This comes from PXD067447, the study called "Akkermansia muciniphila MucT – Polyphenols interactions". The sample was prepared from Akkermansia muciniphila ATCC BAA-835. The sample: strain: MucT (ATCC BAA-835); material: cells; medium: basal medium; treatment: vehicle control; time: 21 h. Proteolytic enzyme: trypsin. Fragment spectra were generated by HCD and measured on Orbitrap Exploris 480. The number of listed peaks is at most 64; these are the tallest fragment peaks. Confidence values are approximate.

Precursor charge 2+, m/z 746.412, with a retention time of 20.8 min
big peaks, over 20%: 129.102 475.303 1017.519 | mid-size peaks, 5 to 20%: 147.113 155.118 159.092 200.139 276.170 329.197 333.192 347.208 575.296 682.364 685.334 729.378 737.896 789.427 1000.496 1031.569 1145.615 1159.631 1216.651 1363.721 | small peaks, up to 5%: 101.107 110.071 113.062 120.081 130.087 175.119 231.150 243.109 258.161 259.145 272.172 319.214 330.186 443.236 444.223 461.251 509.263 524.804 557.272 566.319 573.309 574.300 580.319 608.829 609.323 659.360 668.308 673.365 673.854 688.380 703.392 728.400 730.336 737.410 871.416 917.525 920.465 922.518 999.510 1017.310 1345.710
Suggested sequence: KFAKPMTLNQWK
Est. probability: 99%
PTMs: none
Monoisotopic mass: 1490.8068 Da
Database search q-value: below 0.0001
From protein: PDZ domain-containing protein (Amuc_2107, B2UPN8)
Neutral mass: 1490.809 Da
Marked peaks: 147.113 is y1; 333.192 is y2; 461.251 is y3; 575.296 is y4; 688.380 is y5; 789.427 is y6; 920.465 is y7; 1017.519 is y8; 509.263 is y8 2+; 1145.615 is y9; 573.309 is y9 2+; 1216.651 is y10; 608.829 is y10 2+; 1363.721 is y11; 682.364 is y11 2+; 276.170 is b2; 347.208 is b3; 475.303 is b4; 703.392 is b6; 917.525 is b8; 1031.569 is b9; 1159.631 is b10; 580.319 is b10 2+; 1345.710 is b11; 129.102 is y1-H2O; 130.087 is y1-NH3; 444.223 is y3-NH3; 999.510 is y8-H2O; 1000.496 is y8-NH3; 673.854 is y11-NH3 2+; 258.161 is b2-H2O; 259.145 is b2-NH3; 329.197 is b3-H2O; 101.107 is a1; 319.214 is a3; 737.410 is parent-H2O 2+; 737.896 is parent-NH3 2+; 200.139 is internal-AK; 243.109 is internal-NQ; 443.236 is internal-PMTL; 557.272 is internal-PMTLN; 685.334 is internal-PMTLNQ; 120.081 is immonium F; 159.092 is immonium W